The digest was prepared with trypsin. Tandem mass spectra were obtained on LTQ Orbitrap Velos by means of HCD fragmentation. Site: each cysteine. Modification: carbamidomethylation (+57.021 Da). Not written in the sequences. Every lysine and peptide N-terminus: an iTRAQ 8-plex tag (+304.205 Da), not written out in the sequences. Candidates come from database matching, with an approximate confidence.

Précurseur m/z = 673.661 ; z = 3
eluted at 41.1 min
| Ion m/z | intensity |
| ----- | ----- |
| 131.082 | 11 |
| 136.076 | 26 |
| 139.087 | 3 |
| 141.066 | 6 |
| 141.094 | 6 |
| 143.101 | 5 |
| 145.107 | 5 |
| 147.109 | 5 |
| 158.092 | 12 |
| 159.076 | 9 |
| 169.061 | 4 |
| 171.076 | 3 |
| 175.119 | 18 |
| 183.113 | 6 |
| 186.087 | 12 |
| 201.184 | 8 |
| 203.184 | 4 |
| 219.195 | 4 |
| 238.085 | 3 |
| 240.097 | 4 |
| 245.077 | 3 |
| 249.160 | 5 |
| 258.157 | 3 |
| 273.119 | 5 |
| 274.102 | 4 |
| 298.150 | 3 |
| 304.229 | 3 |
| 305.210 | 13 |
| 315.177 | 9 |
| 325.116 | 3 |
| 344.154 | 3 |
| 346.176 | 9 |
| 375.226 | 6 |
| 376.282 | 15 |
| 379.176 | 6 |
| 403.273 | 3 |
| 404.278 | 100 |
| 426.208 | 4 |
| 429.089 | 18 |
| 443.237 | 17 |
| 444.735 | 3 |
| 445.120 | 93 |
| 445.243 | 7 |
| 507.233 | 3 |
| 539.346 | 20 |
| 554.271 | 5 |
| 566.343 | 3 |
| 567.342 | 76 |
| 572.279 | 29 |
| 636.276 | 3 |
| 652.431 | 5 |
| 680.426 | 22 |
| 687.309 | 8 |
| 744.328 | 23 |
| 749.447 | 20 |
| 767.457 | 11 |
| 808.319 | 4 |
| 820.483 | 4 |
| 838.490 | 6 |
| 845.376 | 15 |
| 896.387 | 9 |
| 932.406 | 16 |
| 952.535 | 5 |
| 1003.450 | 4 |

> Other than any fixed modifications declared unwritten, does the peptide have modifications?
Yes, oxidation on M15.

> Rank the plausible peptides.
- VYISANASTGDEQGM[+15.9949]R | very strong

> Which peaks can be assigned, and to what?
| m/z | ion |
|---|---|
| 131.082 | internal SA-CO |
| 136.076 | immonium Y |
| 141.066 | internal SA-H2O |
| 158.092 | y1-NH3 |
| 159.076 | internal SA |
| 175.119 | y1 |
| 186.087 | internal AN |
| 245.077 | internal DE |
| 258.157 | y2-CH4SO |
| 273.119 | internal SAN |
| 274.102 | internal TGD |
| 305.210 | whole tag |
| 315.177 | y3-CH4SO |
| 344.154 | internal SANA |
| 376.282 | a1 |
| 379.176 | y3 |
| 404.278 | b1 |
| 443.237 | y4-CH4SO |
| 507.233 | y4 |
| 539.346 | a2 |
| 567.342 | b2 |
| 572.279 | y5-CH4SO |
| 636.276 | y5 |
| 652.431 | a3 |
| 680.426 | b3 |
| 687.309 | y6-CH4SO |
| 744.328 | y7-CH4SO |
| 749.447 | b4-H2O |
| 767.457 | b4 |
| 808.319 | y7 |
| 820.483 | b5-H2O |
| 838.490 | b5 |
| 845.376 | y8-CH4SO |
| 932.406 | y9-CH4SO |
| 952.535 | b6 |
| 1003.450 | y10-CH4SO |